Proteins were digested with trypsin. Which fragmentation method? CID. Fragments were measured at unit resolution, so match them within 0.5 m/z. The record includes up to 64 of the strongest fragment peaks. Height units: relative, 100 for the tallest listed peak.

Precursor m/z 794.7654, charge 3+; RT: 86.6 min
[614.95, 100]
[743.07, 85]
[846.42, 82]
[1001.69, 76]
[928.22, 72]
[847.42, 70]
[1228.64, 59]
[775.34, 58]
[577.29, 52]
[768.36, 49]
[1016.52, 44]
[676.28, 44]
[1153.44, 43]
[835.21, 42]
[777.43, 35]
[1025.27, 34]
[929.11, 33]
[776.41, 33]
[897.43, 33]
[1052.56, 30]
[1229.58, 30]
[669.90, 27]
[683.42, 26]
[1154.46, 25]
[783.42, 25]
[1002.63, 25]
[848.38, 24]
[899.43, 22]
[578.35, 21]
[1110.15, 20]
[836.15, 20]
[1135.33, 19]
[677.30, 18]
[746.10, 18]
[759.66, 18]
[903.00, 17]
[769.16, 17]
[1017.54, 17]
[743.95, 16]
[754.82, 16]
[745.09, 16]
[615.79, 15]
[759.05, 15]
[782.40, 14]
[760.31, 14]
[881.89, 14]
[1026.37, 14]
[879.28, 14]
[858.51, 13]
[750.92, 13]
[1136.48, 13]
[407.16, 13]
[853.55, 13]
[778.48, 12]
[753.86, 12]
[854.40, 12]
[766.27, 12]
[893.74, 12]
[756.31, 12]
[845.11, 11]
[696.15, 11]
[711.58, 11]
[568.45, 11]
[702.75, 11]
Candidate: YN(deam)TFGEALKQPDGIAVVGIFLK at M+1 [very likely]
Modified residues: deamidation on N2
Order taken from the database: Y1-T3, A7-L8, P11-D12, G13-I14, G18-I19, F20-K22
Peak identities: 407.16 y_3+ | 577.29 y_5+ | 676.28 y_6+ | 775.34 y_7+ | 846.42 y_8+ | 1016.52 y_10+ | 1228.64 y_12+ | 614.95 y_12++ | 743.07 y_14++ | 835.21 y_16++ | 899.43 y_17++ | 928.22 y_18++ | 1001.69 y_19++ | 897.43 b_8+ | 1025.27 b_9+ | 1153.44 b_10+ | 683.42 b_12++ | 768.36 b_14++ | 853.55 b_16++ | 903.00 b_17++ | 696.15 b_6-NH3+ | 879.28 b_8-H2O+ | 702.75 b_13-H2O++ | 1052.56 b_20-H2O++ or y_20++ | 578.35 y_5+ iso1 | 677.30 y_6+ iso1 | 776.41 y_7+ iso1 | 1017.54 y_10+ iso1 | 1026.37 b_9+ iso1 | 1154.46 b_10+ iso1 | 1229.58 y_12+ iso1